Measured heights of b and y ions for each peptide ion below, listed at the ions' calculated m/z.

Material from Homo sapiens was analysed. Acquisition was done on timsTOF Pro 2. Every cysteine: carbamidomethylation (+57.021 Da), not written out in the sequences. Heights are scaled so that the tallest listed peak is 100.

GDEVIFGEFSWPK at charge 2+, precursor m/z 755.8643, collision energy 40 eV
(302.0983 72.7) = b3
(401.1667 100.0) = b4
(430.2449 47.2) = y3
(514.2507 16.3) = b5
(661.3192 20.9) = b6
(664.3453 9.6) = y5
(793.3879 29.1) = y6
(847.3832 19.2) = b8
(850.4094 45.4) = y7
(997.4778 65.6) = y8
(1110.5619 33.0) = y9

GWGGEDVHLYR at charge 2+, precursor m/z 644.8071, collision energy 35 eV
(338.1823 59.7) = y2
(451.2664 38.9) = y3
(588.3253 72.7) = y4
(687.3937 50.0) = y5
(701.2889 34.7) = b7
(802.4206 72.7) = y6
(931.4632 46.8) = y7
(951.4319 26.9) = b9
(988.4847 11.6) = y8
(1045.5061 100.0) = y9

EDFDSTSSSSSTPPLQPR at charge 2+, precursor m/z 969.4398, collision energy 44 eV
(272.1717 55.5) = y2
(400.2303 36.6) = y3
(507.1722 36.6) = b4
(513.3143 58.6) = y4
(695.2519 50.2) = b6
(707.4199 100.0) = y6
(808.4676 47.6) = y7
(895.4996 45.8) = y8
(982.5316 34.8) = y9
(1069.5636 38.3) = y10
(1156.5957 15.9) = y11
(1243.6277 18.9) = y12
(1344.6754 10.1) = y13
(1538.6493 24.2) = b15
(1546.7344 23.4) = y15

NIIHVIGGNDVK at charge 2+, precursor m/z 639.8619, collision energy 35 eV
(246.1812 66.9) = y2
(341.2183 98.6) = b3
(475.2511 46.5) = y4
(478.2773 55.6) = b4
(577.3456 46.5) = b5
(589.2940 54.9) = y6
(690.4297 83.8) = b6
(702.3781 97.2) = y7
(747.4512 57.0) = b7
(801.4465 62.7) = y8
(804.4727 73.9) = b8
(918.5156 73.2) = b9
(938.5054 97.9) = y9
(1033.5425 31.0) = b10
(1051.5895 91.6) = y10
(1132.6110 100.0) = b11

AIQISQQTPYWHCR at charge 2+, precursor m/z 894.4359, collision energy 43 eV
(313.1870 95.4) = b3
(513.3031 64.8) = b5
(658.2878 79.6) = y4
(870.4680 73.1) = b8
(918.4039 100.0) = y6
(1019.4516 58.3) = y7
(1362.6008 30.6) = y10

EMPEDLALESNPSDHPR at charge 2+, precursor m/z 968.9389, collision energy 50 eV
(708.3423 39.2) = y6
(715.2967 70.4) = b6
(822.3853 75.2) = y7
(909.4173 77.6) = y8
(1151.5439 100.0) = y10
(1222.5811 79.2) = y11
(1676.7875 8.0) = y15